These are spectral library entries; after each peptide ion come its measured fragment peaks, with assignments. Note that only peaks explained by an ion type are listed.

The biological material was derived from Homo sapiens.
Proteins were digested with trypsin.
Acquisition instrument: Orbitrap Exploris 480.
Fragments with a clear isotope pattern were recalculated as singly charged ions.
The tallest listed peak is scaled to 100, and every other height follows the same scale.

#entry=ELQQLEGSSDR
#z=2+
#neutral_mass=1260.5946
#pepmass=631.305
# m/e, Abundance, ion
175.119, 28, y1
214.156, 2, internal LQ-CO
215.139, 48, a2
225.123, 26, b2-H2O
242.150, 14, internal LQ
243.134, 19, b2
257.125, 21, internal QQ
290.147, 3, y2
353.182, 61, b3-H2O
370.209, 15, internal LQQ
371.191, 13, b3
377.178, 10, y3
387.188, 2, internal LEGS
437.205, 4, y8-H2O²⁺
464.212, 15, y4
481.239, 16, b4-H2O
499.251, 8, b4
501.236, 31, y9-H2O²⁺
503.221, 3, y5-H2O
510.240, 3, y9²⁺
521.231, 92, y5
594.324, 5, b5-H2O
612.336, 3, b5
650.274, 100, y6
763.358, 84, y7
873.407, 9, y8-H2O
874.392, 18, y8-NH3
891.416, 66, y8
1002.451, 11, y9-NH3
1019.475, 23, y9
Probability correct: 0.99

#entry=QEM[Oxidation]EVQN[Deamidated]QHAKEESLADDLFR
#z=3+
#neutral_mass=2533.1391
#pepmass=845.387
# m/e, Abundance, ion
175.119, 20, y1
200.139, 7, internal AK
201.123, 8, internal SL
209.103, 9, internal HA
230.114, 10, a2
240.098, 8, b2-H2O
240.134, 7, internal KE-H2O
241.082, 8, b2-NH3
258.108, 13, b2
258.145, 10, internal KE
277.085, 19, internal EM[Oxidation]
388.117, 43, b3-NH3
435.271, 25, y3
517.159, 32, b4-NH3
550.298, 26, y4
616.229, 9, b5-NH3
665.325, 10, y5
736.363, 22, y6
765.881, 20, y13²⁺
820.904, 11, y14-H2O²⁺
821.400, 20, y14-NH3²⁺
829.910, 17, y14²⁺
839.384, 100, precursor-H2O³⁺
849.448, 12, y7
858.328, 8, b7-H2O
887.423, 42, y15²⁺
936.478, 27, y8
942.449, 13, y16-H2O²⁺
942.942, 37, y16-NH3²⁺
951.452, 16, y16²⁺
1000.985, 16, y17²⁺
1065.516, 34, y9
1107.027, 7, y19-CH4SO²⁺
1139.026, 14, y19²⁺
1194.565, 35, y10
1322.660, 26, y11
1393.694, 24, y12
Probability correct: 0.95

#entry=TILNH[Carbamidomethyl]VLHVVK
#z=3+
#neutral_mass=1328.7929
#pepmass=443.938
# m/e, Abundance, ion
147.113, 19, y1
187.144, 100, a2
197.128, 3, b2-H2O
215.139, 10, b2
228.170, 2, y2-H2O
246.181, 13, y2
345.249, 3, y3
350.219, 4, internal VLH
422.216, 7, internal LNH[Carbamidomethyl]
482.309, 3, y4
493.284, 4, b8²⁺
501.796, 8, y8²⁺
521.283, 7, internal LNH[Carbamidomethyl]V
549.826, 5, y9-NH3²⁺
558.338, 43, y9²⁺
595.391, 4, y5
614.880, 7, y10²⁺
694.460, 4, y6
888.541, 2, y7
Probability correct: 0.90